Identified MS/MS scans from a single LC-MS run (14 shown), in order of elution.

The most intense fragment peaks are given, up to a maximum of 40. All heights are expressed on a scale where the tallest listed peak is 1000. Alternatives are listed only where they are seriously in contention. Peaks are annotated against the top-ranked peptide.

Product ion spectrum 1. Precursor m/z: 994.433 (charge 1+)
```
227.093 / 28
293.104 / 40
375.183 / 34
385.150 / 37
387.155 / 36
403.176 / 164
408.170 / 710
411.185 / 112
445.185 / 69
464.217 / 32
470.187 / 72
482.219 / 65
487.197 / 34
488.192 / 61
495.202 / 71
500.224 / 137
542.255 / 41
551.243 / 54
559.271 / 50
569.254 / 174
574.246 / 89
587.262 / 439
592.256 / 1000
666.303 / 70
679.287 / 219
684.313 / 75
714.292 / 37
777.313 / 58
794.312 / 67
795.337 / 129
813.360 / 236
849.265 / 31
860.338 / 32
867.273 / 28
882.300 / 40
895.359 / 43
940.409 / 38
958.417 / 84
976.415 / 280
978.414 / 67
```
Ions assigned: 375.183 -> a4, 403.176 -> b4, 408.170 -> y3, 411.185 -> internal-PSPE, 482.219 -> b5-H2O, 495.202 -> y4, 559.271 -> a6, 569.254 -> b6-H2O, 574.246 -> y5-H2O, 587.262 -> b6, 592.256 -> y5, 666.303 -> b7-H2O, 679.287 -> y6, 684.313 -> b7, 794.312 -> y7, 795.337 -> b8-H2O, 813.360 -> b8, 895.359 -> y8, 976.415 -> precursor-H2O
Match: VTDSPSPEY
Conf.: 0.99
Elemental formula: C43H63N9O18
Theoretical neutral mass: 993.4291 Da
Bond coverage: 8 of 8
From protein: Neuronal PAS domain-containing protein 2 (NPAS2, Q99743)

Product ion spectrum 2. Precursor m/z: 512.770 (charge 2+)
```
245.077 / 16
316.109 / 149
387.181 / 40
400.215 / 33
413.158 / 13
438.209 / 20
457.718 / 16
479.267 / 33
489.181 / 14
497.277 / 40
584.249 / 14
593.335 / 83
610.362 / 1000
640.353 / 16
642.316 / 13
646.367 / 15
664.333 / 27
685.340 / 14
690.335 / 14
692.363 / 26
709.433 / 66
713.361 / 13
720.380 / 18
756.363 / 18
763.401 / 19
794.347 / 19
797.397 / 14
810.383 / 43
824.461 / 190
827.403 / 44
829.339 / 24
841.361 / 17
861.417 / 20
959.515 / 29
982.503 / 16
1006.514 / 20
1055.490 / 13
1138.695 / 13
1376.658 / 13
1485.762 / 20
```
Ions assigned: 245.077 -> internal-ED, 316.109 -> b3, 438.209 -> b8-H2O++, 479.267 -> internal-PPQR, 593.335 -> y5-NH3, 610.362 -> y5, 709.433 -> y6, 824.461 -> y7
Match: AEDVPPQRL
Conf.: 0.90
Elemental formula: C44H73N13O15
Theoretical neutral mass: 1023.5349 Da
Bond coverage: 3 of 8
From protein: Tumor necrosis factor alpha-induced protein 2 (TNFAIP2, Q03169)

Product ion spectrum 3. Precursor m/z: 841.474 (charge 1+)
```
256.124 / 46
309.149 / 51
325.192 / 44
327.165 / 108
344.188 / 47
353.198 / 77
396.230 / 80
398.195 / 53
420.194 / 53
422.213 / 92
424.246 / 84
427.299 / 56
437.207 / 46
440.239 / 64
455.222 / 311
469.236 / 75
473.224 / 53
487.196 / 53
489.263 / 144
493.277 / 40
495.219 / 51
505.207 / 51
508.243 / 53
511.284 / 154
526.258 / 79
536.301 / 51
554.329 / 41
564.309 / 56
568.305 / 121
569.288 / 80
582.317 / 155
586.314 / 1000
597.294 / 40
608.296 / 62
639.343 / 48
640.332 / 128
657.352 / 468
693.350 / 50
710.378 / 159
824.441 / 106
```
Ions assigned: 256.124 -> internal-PAS, 327.165 -> internal-APAS, 455.222 -> internal-PASAQ, 489.263 -> y5, 493.277 -> b6-H2O, 511.284 -> b6, 554.329 -> a7, 564.309 -> b7-H2O, 568.305 -> y6-H2O, 569.288 -> y6-NH3, 582.317 -> b7, 586.314 -> y6, 639.343 -> y7-H2O, 657.352 -> y7, 693.350 -> b8-NH3, 710.378 -> b8, 824.441 -> precursor-NH3
Match: LAAPASAQL
Conf.: 0.95
Elemental formula: C37H64N10O12
Theoretical neutral mass: 840.4705 Da
Bond coverage: 6 of 8
From protein: Serine protease HTRA1 (HTRA1, Q92743)

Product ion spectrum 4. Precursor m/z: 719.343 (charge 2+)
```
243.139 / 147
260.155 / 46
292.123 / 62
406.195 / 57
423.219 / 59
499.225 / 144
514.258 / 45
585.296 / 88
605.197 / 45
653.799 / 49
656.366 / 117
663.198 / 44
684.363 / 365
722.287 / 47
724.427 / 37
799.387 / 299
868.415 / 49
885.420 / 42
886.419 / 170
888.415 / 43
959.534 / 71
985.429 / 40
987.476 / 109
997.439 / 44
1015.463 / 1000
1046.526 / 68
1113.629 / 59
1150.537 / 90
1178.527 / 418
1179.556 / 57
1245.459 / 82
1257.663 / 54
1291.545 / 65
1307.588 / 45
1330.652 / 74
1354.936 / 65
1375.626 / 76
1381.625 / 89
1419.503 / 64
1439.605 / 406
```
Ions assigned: 260.155 -> y2, 292.123 -> internal-YQ, 406.195 -> y3-NH3, 423.219 -> y3, 499.225 -> b9-H2O++, 514.258 -> b4, 585.296 -> b5, 653.799 -> b11++, 656.366 -> a6, 684.363 -> b6, 799.387 -> b7, 868.415 -> b8-H2O, 886.419 -> b8, 987.476 -> a9, 997.439 -> b9-H2O, 1015.463 -> b9, 1150.537 -> a10, 1178.527 -> b10
Match: REVEAVDSEYQL
Conf.: 0.99
Elemental formula: C61H96N16O24
Theoretical neutral mass: 1436.6783 Da
Bond coverage: 8 of 11
From protein: Nardilysin (NRDC, O43847)

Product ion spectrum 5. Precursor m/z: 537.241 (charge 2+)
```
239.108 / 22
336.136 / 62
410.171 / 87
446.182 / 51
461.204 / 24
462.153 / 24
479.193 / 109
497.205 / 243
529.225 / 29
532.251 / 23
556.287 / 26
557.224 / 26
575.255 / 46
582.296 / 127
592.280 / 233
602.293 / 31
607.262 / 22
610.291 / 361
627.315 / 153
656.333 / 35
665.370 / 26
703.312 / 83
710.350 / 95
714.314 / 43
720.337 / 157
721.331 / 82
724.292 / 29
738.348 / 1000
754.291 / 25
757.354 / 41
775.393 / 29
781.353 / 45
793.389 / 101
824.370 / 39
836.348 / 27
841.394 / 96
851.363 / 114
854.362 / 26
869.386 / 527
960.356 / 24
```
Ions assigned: 239.108 -> b2, 336.136 -> y2, 410.171 -> b4, 446.182 -> y3-H2O, 479.193 -> b5-H2O, 497.205 -> b5, 582.296 -> a6, 592.280 -> b6-H2O, 610.291 -> b6, 703.312 -> y6-H2O, 710.350 -> a7, 720.337 -> b7-H2O, 721.331 -> y6, 738.348 -> b7, 841.394 -> a8, 851.363 -> b8-H2O, 869.386 -> b8
Match: HTNGSIQMW
Conf.: 0.99
Elemental formula: C46H68N14O14S
Theoretical neutral mass: 1072.4760 Da
Bond coverage: 7 of 8
From protein: BTB/POZ domain-containing protein KCTD3 (KCTD3, Q9Y597)

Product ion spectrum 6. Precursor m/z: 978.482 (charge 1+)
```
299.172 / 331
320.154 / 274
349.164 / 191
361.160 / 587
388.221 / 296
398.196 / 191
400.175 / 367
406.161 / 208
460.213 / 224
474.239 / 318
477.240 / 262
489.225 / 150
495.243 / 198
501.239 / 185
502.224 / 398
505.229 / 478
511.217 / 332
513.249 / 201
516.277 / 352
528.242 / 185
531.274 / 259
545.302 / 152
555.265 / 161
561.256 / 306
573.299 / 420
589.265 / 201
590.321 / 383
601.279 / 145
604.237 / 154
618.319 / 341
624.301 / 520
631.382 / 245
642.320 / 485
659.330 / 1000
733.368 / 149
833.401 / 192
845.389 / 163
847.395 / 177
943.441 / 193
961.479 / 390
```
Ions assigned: 299.172 -> internal-QGI, 320.154 -> b3, 361.160 -> y3, 400.175 -> internal-GIND, 474.239 -> y4, 477.240 -> a5, 505.229 -> b5, 513.249 -> y5-H2O, 531.274 -> y5, 590.321 -> a6, 601.279 -> b6-NH3, 618.319 -> b6, 642.320 -> y6-NH3, 659.330 -> y6, 847.395 -> b8, 961.479 -> precursor-NH3
Match: GYVQGINDL
Conf.: 0.99
Elemental formula: C43H67N11O15
Theoretical neutral mass: 977.4818 Da
Bond coverage: 5 of 8

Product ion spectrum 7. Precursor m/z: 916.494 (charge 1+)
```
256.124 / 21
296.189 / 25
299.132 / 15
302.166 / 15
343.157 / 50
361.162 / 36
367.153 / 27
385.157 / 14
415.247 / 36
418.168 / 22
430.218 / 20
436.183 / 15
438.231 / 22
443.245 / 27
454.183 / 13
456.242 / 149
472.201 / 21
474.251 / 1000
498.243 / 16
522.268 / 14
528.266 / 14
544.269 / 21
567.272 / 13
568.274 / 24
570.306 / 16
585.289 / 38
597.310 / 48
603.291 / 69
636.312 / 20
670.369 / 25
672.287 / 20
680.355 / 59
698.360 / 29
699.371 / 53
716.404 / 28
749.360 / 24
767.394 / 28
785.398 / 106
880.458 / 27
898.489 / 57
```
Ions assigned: 256.124 -> internal-PGT, 302.166 -> y3-H2O, 343.157 -> internal-PGTS, 415.247 -> a4, 443.245 -> b4, 456.242 -> y5-H2O, 474.251 -> y5, 585.289 -> y6-H2O, 597.310 -> b6, 603.291 -> y6, 670.369 -> a7, 680.355 -> b7-H2O, 698.360 -> b7, 767.394 -> b8-H2O, 785.398 -> b8, 898.489 -> precursor-H2O
Match: ISLEPGTSL
Conf.: 0.99
Elemental formula: C40H69N9O15
Theoretical neutral mass: 915.4913 Da
Bond coverage: 5 of 8
From protein: Mucin-16 (MUC16, Q8WXI7)

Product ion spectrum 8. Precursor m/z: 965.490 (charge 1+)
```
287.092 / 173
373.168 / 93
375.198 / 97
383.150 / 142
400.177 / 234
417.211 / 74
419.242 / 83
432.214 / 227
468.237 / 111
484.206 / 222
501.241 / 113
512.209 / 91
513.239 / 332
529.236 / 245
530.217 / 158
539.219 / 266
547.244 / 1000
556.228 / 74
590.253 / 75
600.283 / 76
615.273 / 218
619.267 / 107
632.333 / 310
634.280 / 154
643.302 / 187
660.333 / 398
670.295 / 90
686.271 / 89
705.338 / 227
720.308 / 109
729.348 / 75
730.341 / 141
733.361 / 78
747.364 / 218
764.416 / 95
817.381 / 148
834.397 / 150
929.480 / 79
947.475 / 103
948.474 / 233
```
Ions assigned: 287.092 -> internal-NGD, 373.168 -> internal-GDIS, 375.198 -> b3, 400.177 -> internal-INGD, 419.242 -> y4, 432.214 -> b4, 529.236 -> b5-H2O, 530.217 -> b5-NH3, 547.244 -> b5, 632.333 -> a6, 643.302 -> b6-NH3, 660.333 -> b6, 705.338 -> y7, 729.348 -> b7-H2O, 730.341 -> b7-NH3, 747.364 -> b7, 817.381 -> b8-NH3, 834.397 -> b8, 947.475 -> precursor-H2O, 948.474 -> precursor-NH3
Match: FINGDISSL
Conf.: 0.99
Elemental formula: C43H68N10O15
Theoretical neutral mass: 964.4866 Da
Bond coverage: 7 of 8
From protein: Nuclear receptor coactivator 7 (NCOA7, Q8NI08)

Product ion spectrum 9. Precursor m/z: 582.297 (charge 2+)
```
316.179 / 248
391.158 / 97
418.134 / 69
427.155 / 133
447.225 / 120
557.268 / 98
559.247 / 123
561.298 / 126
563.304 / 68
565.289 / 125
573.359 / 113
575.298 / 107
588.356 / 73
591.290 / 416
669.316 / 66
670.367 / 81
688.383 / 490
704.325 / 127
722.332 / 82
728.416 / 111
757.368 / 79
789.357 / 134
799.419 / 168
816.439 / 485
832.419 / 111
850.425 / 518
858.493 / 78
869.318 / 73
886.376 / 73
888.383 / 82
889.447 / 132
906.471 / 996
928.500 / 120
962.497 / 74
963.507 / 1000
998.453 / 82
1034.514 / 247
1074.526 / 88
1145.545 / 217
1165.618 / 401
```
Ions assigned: 391.158 -> internal-FQD, 573.359 -> y5, 670.367 -> y6-H2O, 688.383 -> y6, 757.368 -> b7-H2O, 799.419 -> y7-NH3, 816.439 -> y7, 886.376 -> b8-H2O, 963.507 -> y8, 1074.526 -> y9-H2O
Match: AEFQDALEKL
Conf.: 0.90
Elemental formula: C52H82N12O18
Theoretical neutral mass: 1162.5870 Da
Bond coverage: 4 of 9

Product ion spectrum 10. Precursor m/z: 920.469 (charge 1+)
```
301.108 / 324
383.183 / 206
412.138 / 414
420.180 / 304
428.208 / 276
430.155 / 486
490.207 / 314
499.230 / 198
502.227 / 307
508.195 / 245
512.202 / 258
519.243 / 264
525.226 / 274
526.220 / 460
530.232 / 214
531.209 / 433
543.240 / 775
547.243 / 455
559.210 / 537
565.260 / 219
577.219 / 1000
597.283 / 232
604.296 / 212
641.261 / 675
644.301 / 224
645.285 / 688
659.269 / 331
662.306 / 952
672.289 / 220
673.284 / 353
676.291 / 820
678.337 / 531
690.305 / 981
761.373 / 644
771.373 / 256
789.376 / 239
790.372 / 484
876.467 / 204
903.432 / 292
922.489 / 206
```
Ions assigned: 301.108 -> internal-GQD, 428.208 -> b4, 430.155 -> internal-EGQD, 525.226 -> b5-H2O, 526.220 -> b5-NH3, 543.240 -> b5, 604.296 -> y5-NH3, 662.306 -> a6, 672.289 -> b6-H2O, 673.284 -> b6-NH3, 678.337 -> y6, 690.305 -> b6, 761.373 -> a7, 771.373 -> b7-H2O, 789.376 -> b7, 790.372 -> y7-NH3, 903.432 -> precursor-NH3
Match: IEGQDFVL
Conf.: 0.99
Elemental formula: C42H65N9O14
Theoretical neutral mass: 919.4651 Da
Bond coverage: 5 of 7
From protein: Myosin light chain kinase, smooth muscle (MYLK, Q15746)

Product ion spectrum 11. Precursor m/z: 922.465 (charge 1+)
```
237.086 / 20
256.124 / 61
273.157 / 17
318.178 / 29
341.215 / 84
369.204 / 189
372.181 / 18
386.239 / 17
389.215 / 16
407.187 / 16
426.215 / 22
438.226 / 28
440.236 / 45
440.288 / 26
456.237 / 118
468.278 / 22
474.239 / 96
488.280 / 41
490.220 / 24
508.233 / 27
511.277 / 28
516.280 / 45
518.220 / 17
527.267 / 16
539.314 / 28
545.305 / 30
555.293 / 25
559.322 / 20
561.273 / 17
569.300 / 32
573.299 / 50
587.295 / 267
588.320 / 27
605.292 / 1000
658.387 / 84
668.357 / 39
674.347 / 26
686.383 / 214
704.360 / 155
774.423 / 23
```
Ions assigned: 237.086 -> y2, 256.124 -> internal-PTG, 318.178 -> b3, 407.187 -> y4, 456.237 -> internal-PTGIS, 488.280 -> a5, 490.220 -> y5-H2O, 508.233 -> y5, 516.280 -> b5, 545.305 -> a6, 555.293 -> b6-H2O, 573.299 -> b6, 605.292 -> y6, 658.387 -> a7, 686.383 -> b7, 704.360 -> y7
Match: FAVPTGISM
Conf.: 0.99
Elemental formula: C42H67N9O12S
Theoretical neutral mass: 921.4630 Da
Bond coverage: 6 of 8
From protein: Mucin-16 (MUC16, Q8WXI7)

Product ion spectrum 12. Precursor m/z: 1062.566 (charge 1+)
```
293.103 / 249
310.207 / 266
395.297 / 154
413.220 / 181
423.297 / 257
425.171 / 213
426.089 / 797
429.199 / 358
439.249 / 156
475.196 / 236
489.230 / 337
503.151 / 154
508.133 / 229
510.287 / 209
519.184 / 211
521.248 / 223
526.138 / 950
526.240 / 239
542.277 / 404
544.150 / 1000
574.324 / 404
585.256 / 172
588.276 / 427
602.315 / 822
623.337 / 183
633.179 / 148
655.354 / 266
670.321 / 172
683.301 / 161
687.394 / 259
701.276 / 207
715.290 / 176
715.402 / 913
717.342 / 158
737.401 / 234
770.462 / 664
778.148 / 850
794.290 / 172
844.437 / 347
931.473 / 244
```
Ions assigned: 310.207 -> internal-PVL, 423.297 -> internal-PVLI, 439.249 -> internal-EPVL, 489.230 -> b4, 574.324 -> a5, 602.315 -> b5, 687.394 -> a6, 715.402 -> b6, 770.462 -> y7, 844.437 -> b7, 931.473 -> b8
Match: YEPVLIESL
Conf.: 0.99
Elemental formula: C50H79N9O16
Theoretical neutral mass: 1061.5645 Da
Bond coverage: 6 of 8
From protein: Proactivator polypeptide-like 1 (PSAPL1, Q6NUJ1)

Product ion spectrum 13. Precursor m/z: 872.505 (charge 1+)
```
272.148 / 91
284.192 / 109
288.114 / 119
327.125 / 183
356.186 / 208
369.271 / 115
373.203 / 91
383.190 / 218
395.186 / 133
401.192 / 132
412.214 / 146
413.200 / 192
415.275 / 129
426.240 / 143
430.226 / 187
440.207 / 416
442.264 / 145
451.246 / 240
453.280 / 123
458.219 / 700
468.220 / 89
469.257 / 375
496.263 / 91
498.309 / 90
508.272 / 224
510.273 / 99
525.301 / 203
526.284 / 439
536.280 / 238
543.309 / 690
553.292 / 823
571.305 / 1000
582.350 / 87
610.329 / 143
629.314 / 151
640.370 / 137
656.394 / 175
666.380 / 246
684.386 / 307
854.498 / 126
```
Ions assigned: 284.192 -> y3-H2O, 288.114 -> b3, 373.203 -> a4, 383.190 -> b4-H2O, 401.192 -> b4, 415.275 -> y4, 430.226 -> a5, 440.207 -> b5-H2O, 458.219 -> b5, 543.309 -> a6, 553.292 -> b6-H2O, 571.305 -> b6, 656.394 -> a7, 666.380 -> b7-H2O, 684.386 -> b7, 854.498 -> precursor-H2O
Match: GETLGIIGL
Conf.: 0.95
Elemental formula: C39H69N9O13
Theoretical neutral mass: 871.5015 Da
Bond coverage: 5 of 8
From protein: C-terminal-binding protein 1 (CTBP1, Q13363)

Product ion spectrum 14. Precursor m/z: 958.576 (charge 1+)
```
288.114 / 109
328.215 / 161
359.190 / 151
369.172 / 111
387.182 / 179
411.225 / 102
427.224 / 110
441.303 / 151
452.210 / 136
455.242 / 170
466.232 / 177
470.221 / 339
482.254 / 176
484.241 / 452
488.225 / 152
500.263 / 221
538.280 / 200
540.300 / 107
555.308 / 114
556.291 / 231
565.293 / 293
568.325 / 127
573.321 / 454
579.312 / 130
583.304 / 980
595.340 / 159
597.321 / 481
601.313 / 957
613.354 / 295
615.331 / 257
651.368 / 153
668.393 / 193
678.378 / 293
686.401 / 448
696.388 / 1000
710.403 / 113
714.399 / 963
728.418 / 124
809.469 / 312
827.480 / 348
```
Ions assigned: 288.114 -> b3, 328.215 -> internal-TLL, 359.190 -> a4, 369.172 -> b4-H2O, 387.182 -> b4, 441.303 -> internal-TLLI, 470.221 -> b5-H2O, 488.225 -> b5, 573.321 -> a6, 583.304 -> b6-H2O, 601.313 -> b6, 686.401 -> a7, 696.388 -> b7-H2O, 714.399 -> b7, 809.469 -> b8-H2O, 827.480 -> b8
Match: TEGVTLLIL
Conf.: 0.95
Elemental formula: C44H79N9O14
Theoretical neutral mass: 957.5746 Da
Bond coverage: 6 of 8
From protein: RING finger protein 145 (RNF145, Q96MT1)

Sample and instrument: Source organism: Homo sapiens. Recorded for this sample: material: pleural effusion cells; clinical group: epithelioid malignant pleural mesothelioma; extract: HLA class I peptides (W6/32 immunoprecipitation). Prep note: protease digestion skipped. MS instrument: Bruker Daltonics timsTOF series.